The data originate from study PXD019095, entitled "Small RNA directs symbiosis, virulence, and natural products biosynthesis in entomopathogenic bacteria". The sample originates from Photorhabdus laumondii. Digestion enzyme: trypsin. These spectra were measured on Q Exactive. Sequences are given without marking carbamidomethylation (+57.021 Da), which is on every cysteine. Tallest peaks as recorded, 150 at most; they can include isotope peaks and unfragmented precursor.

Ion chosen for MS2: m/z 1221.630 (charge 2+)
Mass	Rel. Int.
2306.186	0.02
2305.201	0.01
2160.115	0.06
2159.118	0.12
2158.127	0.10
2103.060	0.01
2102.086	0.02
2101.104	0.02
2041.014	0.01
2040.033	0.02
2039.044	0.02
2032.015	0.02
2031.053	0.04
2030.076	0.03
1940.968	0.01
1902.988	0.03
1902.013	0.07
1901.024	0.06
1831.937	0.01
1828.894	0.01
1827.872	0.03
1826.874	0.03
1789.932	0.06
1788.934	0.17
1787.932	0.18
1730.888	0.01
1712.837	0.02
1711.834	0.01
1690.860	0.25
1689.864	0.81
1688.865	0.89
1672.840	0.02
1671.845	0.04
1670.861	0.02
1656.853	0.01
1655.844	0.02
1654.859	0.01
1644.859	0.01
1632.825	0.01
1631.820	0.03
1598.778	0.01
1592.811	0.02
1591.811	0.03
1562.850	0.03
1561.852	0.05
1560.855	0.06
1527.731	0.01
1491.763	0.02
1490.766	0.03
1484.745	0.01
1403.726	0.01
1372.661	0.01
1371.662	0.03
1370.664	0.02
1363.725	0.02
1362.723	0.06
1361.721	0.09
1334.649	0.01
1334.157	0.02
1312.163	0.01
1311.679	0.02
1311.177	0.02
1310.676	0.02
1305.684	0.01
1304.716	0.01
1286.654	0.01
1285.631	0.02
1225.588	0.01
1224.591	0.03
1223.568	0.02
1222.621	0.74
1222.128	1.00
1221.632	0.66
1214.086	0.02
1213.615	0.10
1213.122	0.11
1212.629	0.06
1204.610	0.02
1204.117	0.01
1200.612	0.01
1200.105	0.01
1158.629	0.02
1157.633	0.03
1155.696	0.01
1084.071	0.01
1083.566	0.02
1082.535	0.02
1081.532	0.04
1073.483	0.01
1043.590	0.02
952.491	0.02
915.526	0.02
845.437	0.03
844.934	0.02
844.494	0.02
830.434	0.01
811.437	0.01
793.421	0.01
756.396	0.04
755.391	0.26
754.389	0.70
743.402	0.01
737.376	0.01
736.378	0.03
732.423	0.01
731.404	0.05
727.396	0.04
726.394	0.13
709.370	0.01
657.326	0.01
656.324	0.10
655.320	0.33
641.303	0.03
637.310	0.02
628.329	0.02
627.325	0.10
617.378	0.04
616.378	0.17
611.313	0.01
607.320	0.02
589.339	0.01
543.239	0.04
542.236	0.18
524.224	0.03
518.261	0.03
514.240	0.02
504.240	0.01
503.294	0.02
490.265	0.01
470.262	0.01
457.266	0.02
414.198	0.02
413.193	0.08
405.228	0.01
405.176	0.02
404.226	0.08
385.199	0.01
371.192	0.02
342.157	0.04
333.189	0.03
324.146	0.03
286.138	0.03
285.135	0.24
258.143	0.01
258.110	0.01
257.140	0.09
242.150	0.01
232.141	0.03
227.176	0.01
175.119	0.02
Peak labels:
y1 +R 175.119
y2 +G 232.141
y3 +T 333.189
y4 +A 404.226
y5 +V 503.294
y6 +L 616.378
y7 +D 731.404
y8 +I 844.494
y9 +A 915.526
y10 +Q 1043.590
y11 +N 1157.633
y13 +GF 1361.721
y14 +E 1490.766
y15 +T 1591.811
y16 +P 1688.865
y16(2+) 844.934
y17 +V 1787.932
y18 +I 1901.024
y19 +E 2030.076
y20 +A 2101.104
y21 +G 2158.127
y22 +F 2305.201
b2 +HF 285.135
b3 +G 342.157
b4 +A 413.193
b5 +E 542.236
b6 +I 655.320
b7 +V 754.389
b9 +PT 952.491
b10 +E 1081.532
b12 +GF 1285.631
b14 +NQ 1527.731
b15 +A 1598.778
b16 +I 1711.834
b17 +D 1826.874
b19 +LV 2039.044
y16-18 1670.861
y16-17 1671.845
b3-18 324.146
b5-18 524.224
b6-18 637.310
b7-18 736.378
a2 257.140
a4 385.199
a5 514.240
a6 627.325
a7 726.394
precursor-18(2+) 1212.629
precursor-17(2+) 1213.122
precursor(2+) 1221.632
internal GAE 258.110
internal GAEI 371.192
internal FGAE 405.176
a2 M+1 258.143
b2 M+1 286.138
y4 M+1 405.228
b4 M+1 414.198
b5 M+1 543.239
y6 M+1 617.378
a6 M+1 628.329
b6 M+1 656.324
b6 M+2 657.326
a7 M+1 727.396
b7-18 M+1 737.376
b7 M+1 755.391
b7 M+2 756.396
y16(2+) M+1 845.437
b10 M+1 1082.535
y11 M+1 1158.629
precursor-17(2+) M+1 1213.615
precursor(2+) M+1 1222.128
precursor(2+) M+2 1222.621
b12 M+1 1286.654
y13 M+1 1362.723
y13 M+2 1363.725
y14 M+1 1491.763
y15 M+1 1592.811
y16-17 M+1 1672.840
y16 M+1 1689.864
y16 M+2 1690.860
b16 M+1 1712.837
y17 M+1 1788.934
y17 M+2 1789.932
b17 M+1 1827.872
b17 M+2 1828.894
y18 M+1 1902.013
y18 M+2 1902.988
y19 M+1 2031.053
b19 M+1 2040.033
b19 M+2 2041.014
y20 M+1 2102.086
y20 M+2 2103.060
y21 M+1 2159.118
y21 M+2 2160.115
y22 M+1 2306.186
Candidate peptides:
#1 HFGAEIVPTEGFNQAIDLVATGR	0.99
PTMs: none
Elemental formula: C109H168N30O34
Calculated monoisotopic mass: 2441.2339 Da
Matched intensity: 91%
Bond coverage: 21 of 22
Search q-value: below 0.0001
Protein match: Transporter substrate-binding domain-containing protein (GPY51_10260, A0A6L9JN91)
Residues: 158-180
Taxon: Photorhabdus laumondii
Precursor neutral mass: 2441.245 Da